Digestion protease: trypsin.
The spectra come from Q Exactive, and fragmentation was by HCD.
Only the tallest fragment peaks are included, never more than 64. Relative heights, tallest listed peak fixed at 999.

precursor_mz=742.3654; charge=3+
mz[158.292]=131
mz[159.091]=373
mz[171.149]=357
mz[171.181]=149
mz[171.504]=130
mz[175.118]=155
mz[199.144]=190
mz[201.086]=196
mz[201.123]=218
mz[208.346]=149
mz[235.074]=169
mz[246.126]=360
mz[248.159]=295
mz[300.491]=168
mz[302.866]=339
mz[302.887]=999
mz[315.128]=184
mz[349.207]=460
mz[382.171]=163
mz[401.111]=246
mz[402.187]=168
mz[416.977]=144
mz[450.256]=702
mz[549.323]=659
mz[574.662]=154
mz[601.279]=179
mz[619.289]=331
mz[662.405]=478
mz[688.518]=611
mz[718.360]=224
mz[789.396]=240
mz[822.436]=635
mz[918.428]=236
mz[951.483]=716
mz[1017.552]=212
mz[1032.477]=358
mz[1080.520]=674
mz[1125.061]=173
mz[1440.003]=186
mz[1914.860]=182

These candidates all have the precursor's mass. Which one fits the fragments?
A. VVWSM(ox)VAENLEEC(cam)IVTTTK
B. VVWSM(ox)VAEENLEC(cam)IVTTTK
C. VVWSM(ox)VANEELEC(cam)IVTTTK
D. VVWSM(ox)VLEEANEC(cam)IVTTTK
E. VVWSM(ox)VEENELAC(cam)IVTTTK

(A)

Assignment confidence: very high, 99%
Peak annotations:
951.483: y_8
450.256: y_4
1080.520: y_9
549.323: y_5
822.436: y_7
662.405: y_6
349.207: y_3
159.091: imm W
1032.477: b_9
171.149: a_2
619.289: b_5
248.159: y_2
789.396: b_7
918.428: b_8
718.360: b_6
201.123: internal-VT
201.086: internal-AE
199.144: b_2
315.128: internal-AEN
601.279: b_5-H2O
235.074: internal-SM(ox)